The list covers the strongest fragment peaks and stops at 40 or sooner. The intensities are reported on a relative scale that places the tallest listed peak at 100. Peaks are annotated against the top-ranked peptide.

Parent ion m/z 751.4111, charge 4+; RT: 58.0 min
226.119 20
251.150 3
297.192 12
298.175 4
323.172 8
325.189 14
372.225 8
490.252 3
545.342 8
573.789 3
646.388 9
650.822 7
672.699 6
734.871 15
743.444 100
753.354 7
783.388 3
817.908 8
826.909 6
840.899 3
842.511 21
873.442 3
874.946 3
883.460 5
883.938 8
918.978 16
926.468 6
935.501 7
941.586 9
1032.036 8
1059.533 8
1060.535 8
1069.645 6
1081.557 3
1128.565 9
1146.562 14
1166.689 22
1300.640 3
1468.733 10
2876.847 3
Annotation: y5 545.342; y6 +T 646.388; y7 +P 743.444; y7 2+ 372.225; y8 +V 842.511; y9 +V 941.586; y11 +GA 1069.645; y12 +P 1166.689; b10 1059.533; b11 +S 1146.562; b11 2+ 573.789; b13 +PG 1300.640; b13 2+ 650.822; b15 +PA 1468.733; b15 2+ 734.871; b15 3+ 490.252; b16 2+ +P 783.388; b17 2+ +S 826.909; b18 2+ +L 883.460; b19 2+ +A 918.978; b11-H2O 1128.565; b17-H2O 2+ 817.908; b18-NH3 2+ 874.946; int(GPA) 226.119; int(HL) 251.150; int(PSL) 298.175; int(PGPA) 323.172; int(PGAV) 325.189; b10 M+1 1060.535
Suggested sequence: KHLHSGQEAASPGPAPSLAPGAVVPTSVIAR (90%)
Mods: none; Taxon: Homo sapiens

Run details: The sample derives from Homo sapiens. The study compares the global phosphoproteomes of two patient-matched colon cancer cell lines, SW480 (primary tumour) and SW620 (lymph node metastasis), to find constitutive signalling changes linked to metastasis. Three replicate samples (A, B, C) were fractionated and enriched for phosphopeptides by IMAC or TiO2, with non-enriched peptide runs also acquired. Sample conditions: material: cultured colon cancer cells; method: Q Exactive LC-MS/MS. Proteins were proteolysed with trypsin. Fragmentation = HCD.